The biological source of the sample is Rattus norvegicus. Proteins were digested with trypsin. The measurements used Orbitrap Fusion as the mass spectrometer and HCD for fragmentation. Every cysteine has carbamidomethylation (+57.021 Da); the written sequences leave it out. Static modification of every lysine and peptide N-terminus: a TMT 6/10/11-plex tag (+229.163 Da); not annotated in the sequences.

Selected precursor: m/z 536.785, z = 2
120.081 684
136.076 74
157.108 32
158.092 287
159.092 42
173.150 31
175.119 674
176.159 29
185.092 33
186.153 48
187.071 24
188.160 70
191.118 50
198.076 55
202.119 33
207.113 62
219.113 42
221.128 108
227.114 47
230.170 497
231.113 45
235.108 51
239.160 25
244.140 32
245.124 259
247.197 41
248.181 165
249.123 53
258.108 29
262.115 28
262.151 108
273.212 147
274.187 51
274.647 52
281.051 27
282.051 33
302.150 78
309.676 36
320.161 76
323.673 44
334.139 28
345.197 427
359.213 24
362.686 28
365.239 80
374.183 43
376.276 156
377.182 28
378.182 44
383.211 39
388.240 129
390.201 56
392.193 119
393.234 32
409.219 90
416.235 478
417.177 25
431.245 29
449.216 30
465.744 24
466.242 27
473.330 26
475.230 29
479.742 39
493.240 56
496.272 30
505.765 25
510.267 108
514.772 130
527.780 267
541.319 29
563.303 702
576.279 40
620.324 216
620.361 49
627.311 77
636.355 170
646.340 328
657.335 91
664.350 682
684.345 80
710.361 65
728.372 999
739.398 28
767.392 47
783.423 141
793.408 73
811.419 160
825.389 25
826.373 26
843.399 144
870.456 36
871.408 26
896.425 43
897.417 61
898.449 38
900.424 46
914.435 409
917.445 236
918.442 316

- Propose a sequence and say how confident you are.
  {"DAFTFSR": 0.99}

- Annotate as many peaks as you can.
  imm. F (120.081), y(1)-H2O (157.108), y(1)-NH3 (158.092), y(1) (175.119), internal-AF-CO (191.118), internal-FS-CO (207.113), internal-AF (219.113), internal-FT-CO (221.128), intact tag (230.170), internal-FT-H2O (231.113), internal-FS (235.108), y(2)-H2O (244.140), y(2)-NH3 (245.124), internal-FT (249.123), y(2) (262.151), internal-AFT-H2O (302.150), internal-AFT (320.161), b(1) (345.197), a(2) (388.240), y(3)-NH3 (392.193), y(3) (409.219), b(2) (416.235), y(4)-NH3 (493.240), y(4) (510.267), precursor-H2O++ (527.780), b(3) (563.303), a(4) (636.355), b(4)-H2O (646.340), y(5) (657.335), b(4) (664.350), y(6)-H2O (710.361), y(6) (728.372), a(5) (783.423), b(5)-H2O (793.408), b(5) (811.419), a(6) (870.456), b(6) (898.449)

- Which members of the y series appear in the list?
  y1, y2, y3, y4, y5 and y6.

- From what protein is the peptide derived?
  ubiquitinyl hydrolase 1 (Usp32, A0ABK0LXJ2), residues 226 to 232 (not unique: other genes encoding it, 1).

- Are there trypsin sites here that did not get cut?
  There are none.

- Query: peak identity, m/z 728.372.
  The ion at m/z 728.372 is y(6), corresponding to the last 6 residues (AFTFSR), charge 1+.